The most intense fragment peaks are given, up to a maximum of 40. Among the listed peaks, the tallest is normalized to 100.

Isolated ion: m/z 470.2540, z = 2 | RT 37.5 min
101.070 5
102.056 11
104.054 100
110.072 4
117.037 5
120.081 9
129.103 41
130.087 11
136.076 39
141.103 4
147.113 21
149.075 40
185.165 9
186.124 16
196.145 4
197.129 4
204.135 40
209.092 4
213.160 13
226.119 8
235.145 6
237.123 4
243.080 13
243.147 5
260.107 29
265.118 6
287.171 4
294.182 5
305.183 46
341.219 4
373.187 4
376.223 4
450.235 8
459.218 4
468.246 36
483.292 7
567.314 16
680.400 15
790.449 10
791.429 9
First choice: MQLVYTGK
How sure: almost certain
Monoisotopic mass: 938.4895 Da | Explained intensity: 81% | Bond coverage: 6 of 7 | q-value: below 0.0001 | Observed mass: 938.493 Da
Fragment ions: 147.113 y1 +K | 204.135 y2 +G | 305.183 y3 +T | 468.246 y4 +Y | 567.314 y5 +V | 680.400 y6 +L | 260.107 b2 +MQ | 373.187 b3 +L | 129.103 y1-H2O | 130.087 y1-NH3 | 186.124 y2-H2O | 287.171 y3-H2O | 450.235 y4-H2O | 790.449 y7-H2O | 791.429 y7-NH3 | 243.080 b2-NH3 | 185.165 int. LV-CO | 213.160 int. LV | 237.123 int. YT-CO | 265.118 int. YT | 341.219 int. QLV | 376.223 int. LVY | 101.070 imm(Q) | 104.054 imm(M) | 136.076 imm(Y)

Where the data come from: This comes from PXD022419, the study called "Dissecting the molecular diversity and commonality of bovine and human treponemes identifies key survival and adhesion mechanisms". Recorded for this sample: material: cell pellet. The digest was prepared with trypsin. Run on Q Exactive.